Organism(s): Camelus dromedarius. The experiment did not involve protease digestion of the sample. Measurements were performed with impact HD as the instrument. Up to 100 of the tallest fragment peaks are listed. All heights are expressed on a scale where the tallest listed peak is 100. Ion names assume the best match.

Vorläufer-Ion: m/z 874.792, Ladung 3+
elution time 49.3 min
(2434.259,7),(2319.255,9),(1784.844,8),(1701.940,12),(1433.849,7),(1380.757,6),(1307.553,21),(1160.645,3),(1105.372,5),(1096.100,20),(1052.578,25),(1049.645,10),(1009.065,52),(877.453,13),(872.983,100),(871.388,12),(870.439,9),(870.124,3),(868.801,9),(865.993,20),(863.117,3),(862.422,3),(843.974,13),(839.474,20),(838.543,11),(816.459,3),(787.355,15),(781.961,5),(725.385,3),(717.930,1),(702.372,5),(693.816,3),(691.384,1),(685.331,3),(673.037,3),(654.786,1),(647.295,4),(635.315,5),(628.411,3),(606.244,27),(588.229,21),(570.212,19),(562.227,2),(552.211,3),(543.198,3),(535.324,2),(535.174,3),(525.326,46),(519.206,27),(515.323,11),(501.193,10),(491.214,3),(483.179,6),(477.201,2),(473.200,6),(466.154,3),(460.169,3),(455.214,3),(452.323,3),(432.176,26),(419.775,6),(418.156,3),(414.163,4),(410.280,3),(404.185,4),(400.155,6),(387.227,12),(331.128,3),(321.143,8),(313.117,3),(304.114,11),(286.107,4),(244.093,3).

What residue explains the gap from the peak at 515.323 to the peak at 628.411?
The gap amounts to 113.088; the matching residue is leucine or isoleucine (L/I) at residue mass 113.084.

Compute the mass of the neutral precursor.
The m/z less the proton mass (1.00728), all multiplied by 3, is 2621.354 Da.

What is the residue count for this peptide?
24 residues long.

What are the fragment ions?
* 244.093 = int(DQ)
* 286.107 = b3-H2O+
* 304.114 = b3+
* 313.117 = int(SDQ-H2O)
* 331.128 = int(SDQ)
* 387.227 = y4+
* 404.185 = a4+
* 410.280 = int(LKPA)
* 414.163 = b4-H2O+
* 418.156 = int(SDQS)
* 419.775 = y8++
* 432.176 = b4+
* 452.323 = int(PLLK)
* 455.214 = int(PEID)
* 491.214 = a5+
* 501.193 = b5-H2O+
* 515.323 = y5+
* 519.206 = b5+
* 525.326 = y10++
* 535.324 = int(PNPLL)
* 588.229 = b6-H2O+
* 606.244 = b6+
* 628.411 = y6+
* 781.961 = y14++
* 787.355 = b14++
* 838.543 = y8+
* 839.474 = y15++
* 868.801 = p-H2O+++
* 1009.065 = y18++
* 1049.645 = y10+
* 1052.578 = y19++
* 1096.100 = y20++
* 1433.849 = y13+
* 1784.844 = b16+
* 2319.255 = y21+
* 2434.259 = y22+

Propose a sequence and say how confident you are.
TSDQSSPEIDEDRIPNPLLKPALS [99%]